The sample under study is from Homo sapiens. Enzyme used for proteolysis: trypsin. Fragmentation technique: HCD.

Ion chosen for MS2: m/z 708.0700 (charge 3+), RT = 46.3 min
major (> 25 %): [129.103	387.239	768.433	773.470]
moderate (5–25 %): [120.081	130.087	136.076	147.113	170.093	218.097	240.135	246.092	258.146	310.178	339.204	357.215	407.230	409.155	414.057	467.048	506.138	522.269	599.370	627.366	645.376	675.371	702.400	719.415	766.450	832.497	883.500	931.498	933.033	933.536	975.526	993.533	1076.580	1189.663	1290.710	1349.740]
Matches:
1) (ac)-SKVSFKITLTSDPRLPYK (secure)
PTMs: acetylation on the N-terminus; Chemical formula: C98H160N24O28; Error: +2.3 ppm; Matched intensity: 77%; Backbone bonds with an ion: 12 of 17; Protein match: Ubiquitin-fold modifier 1 (UFM1, P61960); Species: Homo sapiens; Precursor neutral mass: 2121.188 Da; Order taken from the database: S1-K2, S4-F5, S11-D12, P13-L15
Annotation: 773.470 [y6], 387.239 [y6^2+], 129.103 [y1-18], 627.366 [internal PRLPY], 883.500 [y15^2+], 147.113 [y1], 1349.740 [b12], 339.204 [b3-18], 357.215 [b3], 1076.580 [y9], 933.536 [b8], 130.087 [y1-17], 1290.710 [y11], 310.178 [y2], 136.076 [immonium Y], 933.033 [y16^2+], 702.400 [y12^2+], 975.526 [y8], 120.081 [immonium F], 258.146 [b2], 1189.663 [y10], 719.415 [b6], 766.450 [y13^2+], 675.371 [b12^2+], 832.497 [b7], 407.230 [y3], 240.135 [b2-18]